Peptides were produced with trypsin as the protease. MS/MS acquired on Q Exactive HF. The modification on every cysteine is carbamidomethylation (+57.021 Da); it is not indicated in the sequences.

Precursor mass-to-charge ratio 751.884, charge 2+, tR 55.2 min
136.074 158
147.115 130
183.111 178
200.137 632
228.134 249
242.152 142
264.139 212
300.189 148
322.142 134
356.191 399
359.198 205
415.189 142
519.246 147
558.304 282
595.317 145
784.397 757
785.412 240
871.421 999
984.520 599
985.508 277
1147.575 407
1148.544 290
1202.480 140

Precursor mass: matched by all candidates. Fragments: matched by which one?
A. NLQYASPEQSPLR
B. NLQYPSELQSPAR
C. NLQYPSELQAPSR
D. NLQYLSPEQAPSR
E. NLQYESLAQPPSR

D fits best. Matching the b and y ions to the spectrum gives 5 for A, 6 for B, 7 for C, 9 for D and 6 for E.

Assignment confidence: almost certain, 99%
Peak annotations: 359.198 (y3+); 558.304 (y5+); 784.397 (y7+); 871.421 (y8+); 984.520 (y9+); 1147.575 (y10+); 228.134 (b2+); 356.191 (b3+); 519.246 (b4+); 200.137 (a2+); 242.152 (internal LQ); 136.074 (Y immonium)